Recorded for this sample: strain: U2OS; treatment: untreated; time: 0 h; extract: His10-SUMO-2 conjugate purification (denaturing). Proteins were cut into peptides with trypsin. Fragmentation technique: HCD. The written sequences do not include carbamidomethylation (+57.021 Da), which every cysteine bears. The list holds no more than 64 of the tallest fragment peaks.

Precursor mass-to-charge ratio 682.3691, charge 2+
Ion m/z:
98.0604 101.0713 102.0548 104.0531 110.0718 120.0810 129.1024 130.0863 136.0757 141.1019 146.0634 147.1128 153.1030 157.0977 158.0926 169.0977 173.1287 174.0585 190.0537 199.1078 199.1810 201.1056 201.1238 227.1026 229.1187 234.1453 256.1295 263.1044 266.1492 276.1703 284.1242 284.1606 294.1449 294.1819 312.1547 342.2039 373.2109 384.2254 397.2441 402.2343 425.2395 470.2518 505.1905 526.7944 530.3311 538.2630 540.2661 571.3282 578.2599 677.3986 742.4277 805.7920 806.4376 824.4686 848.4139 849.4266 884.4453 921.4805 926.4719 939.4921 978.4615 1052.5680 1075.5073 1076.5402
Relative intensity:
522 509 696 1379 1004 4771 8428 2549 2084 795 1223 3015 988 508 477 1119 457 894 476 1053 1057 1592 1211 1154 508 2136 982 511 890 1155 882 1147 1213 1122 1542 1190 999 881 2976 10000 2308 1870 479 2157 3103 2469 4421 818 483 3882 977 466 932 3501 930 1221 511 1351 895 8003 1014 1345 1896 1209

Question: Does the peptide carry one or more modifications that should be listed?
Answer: Yes. Modification list: cyclisation to pyroglutamate on the N-terminus.

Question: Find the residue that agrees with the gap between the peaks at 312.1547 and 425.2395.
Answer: The match is leucine or isoleucine (L/I): gap 113.0848, residue mass 113.0841.

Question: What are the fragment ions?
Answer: 147.1128 -> y(1), 234.1453 -> y(2), 402.2343 -> y(4), 530.3311 -> y(5), 677.3986 -> y(6), 824.4686 -> y(7), 939.4921 -> y(8), 470.2518 -> y(8) 2+, 1052.5680 -> y(9), 526.7944 -> y(9) 2+, 312.1547 -> b(3), 425.2395 -> b(4), 540.2661 -> b(5), 129.1024 -> y(1)-H2O, 130.0863 -> y(1)-NH3, 384.2254 -> y(4)-H2O, 921.4805 -> y(8)-H2O, 294.1449 -> b(3)-H2O, 284.1606 -> a(3), 397.2441 -> a(4), 141.1019 -> internal PA-CO, 169.0977 -> internal PA, 173.1287 -> internal SI-CO, 201.1238 -> internal SI, 229.1187 -> internal ID, 256.1295 -> internal PAS, 263.1044 -> internal DF, 276.1703 -> internal FK, 342.2039 -> internal IID, 538.2630 -> internal DFFK, 101.0713 -> Imm-Q, 120.0810 -> Imm-F

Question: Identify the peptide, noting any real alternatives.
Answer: (pyro)-QSIIDFFKPASK
Match confidence: 99%

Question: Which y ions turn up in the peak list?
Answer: y1, y2, y4, y5, y6, y7, y8 and y9.